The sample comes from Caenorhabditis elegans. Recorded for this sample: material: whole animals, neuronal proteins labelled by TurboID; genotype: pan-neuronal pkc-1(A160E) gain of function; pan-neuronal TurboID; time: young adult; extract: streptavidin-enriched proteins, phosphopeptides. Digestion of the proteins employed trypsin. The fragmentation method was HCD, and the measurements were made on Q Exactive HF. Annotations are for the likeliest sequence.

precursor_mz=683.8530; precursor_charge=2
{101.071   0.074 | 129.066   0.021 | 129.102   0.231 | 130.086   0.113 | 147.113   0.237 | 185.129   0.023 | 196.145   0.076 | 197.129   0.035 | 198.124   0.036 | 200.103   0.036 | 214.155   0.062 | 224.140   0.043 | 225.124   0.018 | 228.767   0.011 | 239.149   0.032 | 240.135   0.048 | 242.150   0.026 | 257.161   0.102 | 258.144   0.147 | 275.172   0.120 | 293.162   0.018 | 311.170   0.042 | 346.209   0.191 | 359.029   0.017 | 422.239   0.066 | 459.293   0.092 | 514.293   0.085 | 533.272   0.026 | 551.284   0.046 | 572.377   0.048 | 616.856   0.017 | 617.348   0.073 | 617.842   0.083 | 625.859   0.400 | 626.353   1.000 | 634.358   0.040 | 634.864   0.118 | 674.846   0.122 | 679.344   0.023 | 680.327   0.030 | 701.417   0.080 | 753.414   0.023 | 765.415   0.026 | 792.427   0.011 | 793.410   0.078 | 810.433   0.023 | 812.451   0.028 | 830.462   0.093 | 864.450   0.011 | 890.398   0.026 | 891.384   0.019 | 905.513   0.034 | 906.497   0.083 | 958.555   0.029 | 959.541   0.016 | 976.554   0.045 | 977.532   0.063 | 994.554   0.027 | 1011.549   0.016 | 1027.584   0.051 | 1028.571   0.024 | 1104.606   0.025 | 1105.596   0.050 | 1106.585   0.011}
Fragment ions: y1 +K (147.113), y2 +Q (275.172), y3 +A (346.209), y4 +L (459.293), y5 +I (572.377), y6 +E (701.417), y7 +E (830.462), y8 +K (958.555), b2 +QL (242.150), y1-H2O (129.102), y1-NH3 (130.086), y2-H2O (257.161), y2-NH3 (258.144), y7-H2O (812.451), y9-H3PO4 (1027.584), y9-H3PO4^2+ (514.293), b2-H2O (224.140), b2-NH3 (225.124), b3-H3PO4 (311.170), b7-H3PO4 (810.433), b7-H2O (890.398), b7-NH3 (891.384), b9-H3PO4 (994.554), a1 (101.071), a2 (214.155), precursor-H3PO4^2+ (634.864), precursor-H2O^2+ (674.846)
Candidate: QLS[Phospho]KEEILAQK - 99%
Mods: phosphorylation on S3
Formula: C56H100N15O22P
Calculated monoisotopic mass: 1365.6905 Da
Error: +0.7 ppm
Explained intensity: 46%
Bond coverage: 9 of 10
Protein match: Tyrosine decarboxylase (tdc-1, Q95ZS2)
Taxon: Caenorhabditis elegans
Measured neutral mass: 1365.691 Da